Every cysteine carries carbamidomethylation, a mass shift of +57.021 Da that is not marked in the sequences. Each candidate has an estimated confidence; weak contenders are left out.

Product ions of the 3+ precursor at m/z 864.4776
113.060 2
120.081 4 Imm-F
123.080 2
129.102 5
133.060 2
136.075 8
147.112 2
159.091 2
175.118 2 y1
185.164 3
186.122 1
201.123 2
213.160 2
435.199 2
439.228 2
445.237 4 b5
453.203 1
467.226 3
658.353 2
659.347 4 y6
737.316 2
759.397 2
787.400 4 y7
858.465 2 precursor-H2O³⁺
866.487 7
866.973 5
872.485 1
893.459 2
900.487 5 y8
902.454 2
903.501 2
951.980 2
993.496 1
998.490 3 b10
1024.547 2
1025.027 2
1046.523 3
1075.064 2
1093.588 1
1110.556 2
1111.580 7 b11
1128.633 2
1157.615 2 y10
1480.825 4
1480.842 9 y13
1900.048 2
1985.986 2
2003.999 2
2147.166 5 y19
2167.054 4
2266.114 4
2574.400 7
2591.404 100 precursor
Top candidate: TGTGKTFSFAIPLIEKLQGGLQER (confidence 90%)
Modifications: none
Elemental formula: C117H191N31O35
Mass error: -0.4 ppm
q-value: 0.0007
Protein's organism: Mus musculus
Measured neutral mass: 2590.411 Da
Residues whose order the peaks leave open: T1-K5, T6-A10, P12-I14, E15-K16, G19-E23

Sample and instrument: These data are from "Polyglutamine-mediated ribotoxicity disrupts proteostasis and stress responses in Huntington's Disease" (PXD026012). Species listed for the study: Homo sapiens and Mus musculus. Conditions of this sample: method: HCD, Orbitrap MS/MS peak list (MaxQuant). Proteins were cut into peptides with trypsin. Charge deconvolution was applied to those fragments whose charge was readable.